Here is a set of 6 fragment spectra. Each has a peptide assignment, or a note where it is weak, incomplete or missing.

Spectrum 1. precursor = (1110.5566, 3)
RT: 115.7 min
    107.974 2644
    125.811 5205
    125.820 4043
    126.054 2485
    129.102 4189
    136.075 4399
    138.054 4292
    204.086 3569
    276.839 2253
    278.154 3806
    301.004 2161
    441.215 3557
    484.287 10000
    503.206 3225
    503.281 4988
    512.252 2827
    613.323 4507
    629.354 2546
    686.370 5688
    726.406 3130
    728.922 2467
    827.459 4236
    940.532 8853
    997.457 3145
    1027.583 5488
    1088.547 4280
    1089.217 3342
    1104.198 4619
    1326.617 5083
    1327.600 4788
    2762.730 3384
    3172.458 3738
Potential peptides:
1) RVLDELTLSKTDLEM(ox)QIESLNEELAYMK isolated at M+2 (confidence 90%)
Interpreted peaks:
y2: 278.154
y3: 441.215
y4: 512.252
y8: 997.457
y11: 1326.617
b4: 484.287
b5: 613.323
b6: 726.406
b7: 827.459
b8: 940.532
b9: 1027.583
b12++: 686.370
y1-H2O: 129.102
prec-NH3+++: 1104.198
imm(Y): 136.075

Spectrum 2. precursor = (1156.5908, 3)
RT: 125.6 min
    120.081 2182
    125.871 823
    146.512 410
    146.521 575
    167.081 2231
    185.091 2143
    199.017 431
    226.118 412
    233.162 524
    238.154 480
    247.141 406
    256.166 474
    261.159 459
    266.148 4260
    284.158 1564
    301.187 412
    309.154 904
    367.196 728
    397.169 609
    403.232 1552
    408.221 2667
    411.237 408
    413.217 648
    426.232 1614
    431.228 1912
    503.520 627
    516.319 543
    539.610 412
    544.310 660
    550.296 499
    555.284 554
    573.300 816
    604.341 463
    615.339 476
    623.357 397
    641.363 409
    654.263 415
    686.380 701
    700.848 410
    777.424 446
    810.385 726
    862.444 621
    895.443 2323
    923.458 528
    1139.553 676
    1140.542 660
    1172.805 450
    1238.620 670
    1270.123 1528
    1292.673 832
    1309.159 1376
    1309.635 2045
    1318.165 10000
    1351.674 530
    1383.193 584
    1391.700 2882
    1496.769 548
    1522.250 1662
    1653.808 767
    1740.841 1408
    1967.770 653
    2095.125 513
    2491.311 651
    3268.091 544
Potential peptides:
1) AAPSVFIFPPSDEQLKSGTASVVCLLNNFYPR (confidence 90%)
Interpreted peaks:
y6: 810.385
y7: 923.458
y9: 1139.553
y10: 1238.620
y15: 1653.808
y16: 1740.841
y24++: 1318.165
y25++: 1391.700
b5: 426.232
b6: 573.300
b7: 686.380
y24-H2O++: 1309.159
y24-NH3++: 1309.635
y25-NH3++: 1383.193
b4-H2O: 309.154
b5-H2O: 408.221
b6-H2O: 555.284
internal-PS-H2O: 167.081
internal-PS: 185.091
internal-FI-CO: 233.162
internal-VF: 247.141
internal-FI: 261.159
internal-PSV-H2O: 266.148
internal-PSV: 284.158
internal-PPSD: 397.169
internal-PSVF: 431.228
internal-PSVFI: 544.310
internal-PPSDEQ: 654.263
imm(F): 120.081

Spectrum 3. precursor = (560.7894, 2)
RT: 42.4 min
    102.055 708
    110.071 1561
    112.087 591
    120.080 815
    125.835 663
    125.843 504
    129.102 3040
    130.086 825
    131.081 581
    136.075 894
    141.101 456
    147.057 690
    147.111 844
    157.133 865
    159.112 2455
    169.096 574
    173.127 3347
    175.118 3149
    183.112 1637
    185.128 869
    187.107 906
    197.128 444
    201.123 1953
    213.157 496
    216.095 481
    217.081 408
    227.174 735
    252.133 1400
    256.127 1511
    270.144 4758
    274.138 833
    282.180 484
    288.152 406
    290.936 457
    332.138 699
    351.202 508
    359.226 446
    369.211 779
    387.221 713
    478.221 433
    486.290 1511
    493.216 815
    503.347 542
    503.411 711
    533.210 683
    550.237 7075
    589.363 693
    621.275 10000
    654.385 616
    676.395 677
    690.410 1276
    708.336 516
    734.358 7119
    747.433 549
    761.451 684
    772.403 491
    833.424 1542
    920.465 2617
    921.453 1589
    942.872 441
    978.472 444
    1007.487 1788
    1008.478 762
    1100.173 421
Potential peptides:
1) ISSVLAGGSC(pam)R (confidence 75%)
Interpreted peaks:
y1: 175.118
y4: 493.216
y5: 550.237
y6: 621.275
y7: 734.358
y8: 833.424
y9: 920.465
y10: 1007.487
b2: 201.123
b3: 288.152
b4: 387.221
y2-NH3: 332.138
y5-NH3: 533.210
b2-H2O: 183.112
b3-H2O: 270.144
b4-H2O: 369.211
a2: 173.127
a4: 359.226
internal-LA-CO: 157.133
internal-SV-CO: 159.112
internal-SV-H2O: 169.096
internal-LA: 185.128
internal-SV: 187.107
internal-VL: 213.157
internal-SSV-H2O: 256.127
internal-SSV: 274.138
imm(R-NH3): 112.087

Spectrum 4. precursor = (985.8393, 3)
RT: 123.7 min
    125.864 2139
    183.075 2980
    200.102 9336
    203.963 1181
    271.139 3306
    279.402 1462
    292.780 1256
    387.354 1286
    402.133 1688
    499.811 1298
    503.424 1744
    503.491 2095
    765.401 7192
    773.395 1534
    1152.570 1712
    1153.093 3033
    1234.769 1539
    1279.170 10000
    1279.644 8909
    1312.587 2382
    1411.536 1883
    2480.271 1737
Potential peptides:
1) AQAQPGVPLRELGQVVECSLDFGLVC(pam)R (confidence 35%)
Interpreted peaks:
y6: 765.401
y11: 1312.587
y20++: 1152.570
y23++: 1279.170
b2: 200.102
b3: 271.139
b2-NH3: 183.075

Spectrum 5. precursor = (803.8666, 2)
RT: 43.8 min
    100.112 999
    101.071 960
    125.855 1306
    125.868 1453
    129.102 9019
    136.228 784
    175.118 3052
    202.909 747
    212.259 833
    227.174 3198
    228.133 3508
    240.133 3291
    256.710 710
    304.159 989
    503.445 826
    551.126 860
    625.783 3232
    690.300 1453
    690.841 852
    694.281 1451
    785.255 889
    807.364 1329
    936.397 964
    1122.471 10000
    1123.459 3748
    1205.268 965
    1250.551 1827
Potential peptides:
1) GAVEKGEELSC(pam)EER (confidence 70%)
Interpreted peaks:
y1: 175.118
y2: 304.159
y5: 694.281
y6: 807.364
y7: 936.397
y9: 1122.471
y10: 1250.551
y10++: 625.783
y11++: 690.300
b3: 228.133
a2: 101.071

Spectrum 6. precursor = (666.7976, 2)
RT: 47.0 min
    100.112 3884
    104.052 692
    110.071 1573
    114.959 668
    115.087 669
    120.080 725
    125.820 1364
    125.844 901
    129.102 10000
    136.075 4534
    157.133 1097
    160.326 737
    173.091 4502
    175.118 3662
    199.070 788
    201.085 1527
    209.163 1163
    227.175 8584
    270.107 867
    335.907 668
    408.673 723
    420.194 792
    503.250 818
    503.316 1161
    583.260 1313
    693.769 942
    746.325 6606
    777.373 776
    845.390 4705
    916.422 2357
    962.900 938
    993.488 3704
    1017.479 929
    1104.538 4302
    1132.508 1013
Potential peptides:
1) AEDTAVYYC(pam)AR (confidence 70%)
Interpreted peaks:
y1: 175.118
y3: 420.194
y4: 583.260
y5: 746.325
y6: 845.390
y7: 916.422
y8: 1017.479
y9: 1132.508
b2: 201.085
a2: 173.091
imm(Y): 136.075

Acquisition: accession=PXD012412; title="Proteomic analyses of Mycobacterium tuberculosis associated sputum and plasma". The study's record names Mycobacterium tuberculosis and Homo sapiens. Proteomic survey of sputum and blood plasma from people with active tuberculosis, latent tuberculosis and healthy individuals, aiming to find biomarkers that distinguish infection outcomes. Proteins digested by filter-aided sample preparation (FASP) with trypsin; shotgun LC-MS/MS on an Ultimate 3000 nano-LC coupled to a Q Exactive mass spectrometer, data-dependent acquisition. For digestion, trypsin was used. Spectra from Q Exactive, fragmentation method HCD.